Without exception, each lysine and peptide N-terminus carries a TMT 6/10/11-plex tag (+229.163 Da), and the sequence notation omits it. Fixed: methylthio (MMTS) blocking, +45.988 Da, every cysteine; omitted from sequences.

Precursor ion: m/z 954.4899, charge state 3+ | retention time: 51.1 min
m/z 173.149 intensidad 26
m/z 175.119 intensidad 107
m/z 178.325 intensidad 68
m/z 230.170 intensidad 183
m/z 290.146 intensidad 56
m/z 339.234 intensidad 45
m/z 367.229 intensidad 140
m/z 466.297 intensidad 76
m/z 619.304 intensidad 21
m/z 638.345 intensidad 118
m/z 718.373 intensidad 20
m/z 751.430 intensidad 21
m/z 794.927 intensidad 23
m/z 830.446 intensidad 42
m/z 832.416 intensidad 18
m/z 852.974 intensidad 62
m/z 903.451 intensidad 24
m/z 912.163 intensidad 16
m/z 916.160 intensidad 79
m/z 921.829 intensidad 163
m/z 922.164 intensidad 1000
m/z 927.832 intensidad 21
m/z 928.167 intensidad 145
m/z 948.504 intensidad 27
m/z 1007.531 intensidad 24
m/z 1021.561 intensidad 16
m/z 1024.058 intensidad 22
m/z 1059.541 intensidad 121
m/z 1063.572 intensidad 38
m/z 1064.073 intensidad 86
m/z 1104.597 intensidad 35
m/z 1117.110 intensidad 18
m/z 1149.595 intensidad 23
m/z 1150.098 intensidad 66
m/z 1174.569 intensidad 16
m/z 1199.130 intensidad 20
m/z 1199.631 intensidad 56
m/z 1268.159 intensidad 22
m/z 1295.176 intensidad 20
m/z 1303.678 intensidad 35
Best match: HVGDLGNVT[+79.9663]AGKDGVANVSIEDR, 99%
Modified residues: phosphorylation on T9
Molecular formula: C112[13C]8H200N33[15N]2O43P
Monoisotopic mass: 2860.4486 Da
Bond coverage: 15 of 22
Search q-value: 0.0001
Source protein: Superoxide dismutase [Cu-Zn] (Sod1, P08228)
Position in protein: 81-103
Observed mass: 2860.448 Da
Residues whose order the peaks leave open: G3-D4, G6-V8, G11-K12, G14-V15, S19-E21
Identified fragments:
y1	175.12
intact tag	230.17
y2	290.15
a1	339.23
b1	367.23
b2	466.30
y5	619.30
b4	638.35
y6	718.37
b5	751.43
y13^2+	794.93
y14^2+	830.45
y7	832.42
b13-98^2+	852.97
y8	903.45
prec-98^3+	921.83
b8	1021.56
y10	1059.54
y19-98^2+	1063.57
y19-98^2+ iso1	1064.07
b9-98	1104.60
y21-98^2+	1149.60
y11	1174.57
y22-98^2+	1199.13
b22-98^2+	1295.18

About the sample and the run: Origin (species): Mus musculus. Experimental condition: strain: C57BL/6J; material: quadriceps muscle; extract: TiO2 phosphopeptide enrichment (acetyl-lysine flow-through); sex: male; mixed groups: young, aged, aged + Corylin, pooled reference. Digestion protease: trypsin. The data come from Orbitrap Fusion Lumos.